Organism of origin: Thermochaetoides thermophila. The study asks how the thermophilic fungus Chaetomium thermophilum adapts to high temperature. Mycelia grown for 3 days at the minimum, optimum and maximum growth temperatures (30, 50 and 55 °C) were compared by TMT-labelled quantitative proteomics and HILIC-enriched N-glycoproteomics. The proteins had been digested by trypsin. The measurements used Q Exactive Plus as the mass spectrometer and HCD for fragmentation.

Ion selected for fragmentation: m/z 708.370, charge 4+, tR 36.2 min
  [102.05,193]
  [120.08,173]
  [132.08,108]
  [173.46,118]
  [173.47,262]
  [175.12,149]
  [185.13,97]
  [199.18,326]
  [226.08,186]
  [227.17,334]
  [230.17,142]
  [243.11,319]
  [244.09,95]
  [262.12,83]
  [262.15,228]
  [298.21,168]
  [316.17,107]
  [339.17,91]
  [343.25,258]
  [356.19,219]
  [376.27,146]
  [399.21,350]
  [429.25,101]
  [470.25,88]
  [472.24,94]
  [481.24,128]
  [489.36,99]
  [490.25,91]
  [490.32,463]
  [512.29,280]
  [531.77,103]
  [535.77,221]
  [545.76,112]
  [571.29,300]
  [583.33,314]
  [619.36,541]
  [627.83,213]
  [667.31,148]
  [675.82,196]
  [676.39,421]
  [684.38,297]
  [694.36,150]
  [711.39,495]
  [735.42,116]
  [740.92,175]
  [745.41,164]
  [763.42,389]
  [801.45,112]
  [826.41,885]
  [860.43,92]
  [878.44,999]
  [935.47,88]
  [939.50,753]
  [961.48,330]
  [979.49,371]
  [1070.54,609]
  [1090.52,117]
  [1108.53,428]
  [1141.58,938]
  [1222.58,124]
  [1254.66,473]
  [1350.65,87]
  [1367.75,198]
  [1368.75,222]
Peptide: (tmt)-LFEGSDTENQIILAMLDQALHSR
Posterior probability: 0.99
Competing matches: n/a
Molecular formula: C120[13C]4H201N32[15N]O40S; Theoretical neutral mass: 2829.4534 Da; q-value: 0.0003; From protein: Mitochondrial intermediate peptidase (CTHT_0053100, G0SDV2); Protein positions: 676-698; Measured neutral mass: 2829.451 Da; Order taken from the database: none
Identified fragments:
  [102.05,193] E immonium
  [120.08,173] F immonium
  [132.08,108] ?
  [173.46,118] ?
  [173.47,262] ?
  [175.12,149] y1
  [185.13,97] internal-LA
  [199.18,326] internal-II-CO
  [226.08,186] internal-EN-H2O
  [227.17,334] internal-II
  [230.17,142] whole tag
  [243.11,319] internal-NQ
  [244.09,95] internal-EN
  [262.12,83] ?
  [262.15,228] y2
  [298.21,168] internal-ILA
  [316.17,107] internal-LAM
  [339.17,91] ?
  [343.25,258] b1
  [356.19,219] internal-NQI
  [376.27,146] ?
  [399.21,350] y3
  [429.25,101] internal-ILAM
  [470.25,88] y8^2+
  [472.24,94] ?
  [481.24,128] ?
  [489.36,99] ?
  [490.25,91] ?
  [490.32,463] b2
  [512.29,280] y4
  [531.77,103] ?
  [535.77,221] y9^2+
  [545.76,112] ?
  [571.29,300] y10^2+
  [583.33,314] y5
  [619.36,541] b3
  [627.83,213] y11^2+
  [667.31,148] ?
  [675.82,196] ?
  [676.39,421] b4
  [684.38,297] y12^2+
  [694.36,150] y6-NH3
  [711.39,495] y6
  [735.42,116] a5
  [740.92,175] y13^2+
  [745.41,164] b5-H2O
  [763.42,389] b5
  [801.45,112] ?
  [826.41,885] y7
  [860.43,92] b6-H2O
  [878.44,999] b6
  [935.47,88] ?
  [939.50,753] y8
  [961.48,330] b7-H2O
  [979.49,371] b7
  [1070.54,609] y9
  [1090.52,117] b8-H2O
  [1108.53,428] b8
  [1141.58,938] y10
  [1222.58,124] b9
  [1254.66,473] y11
  [1350.65,87] ?
  [1367.75,198] y12
  [1368.75,222] y12 13C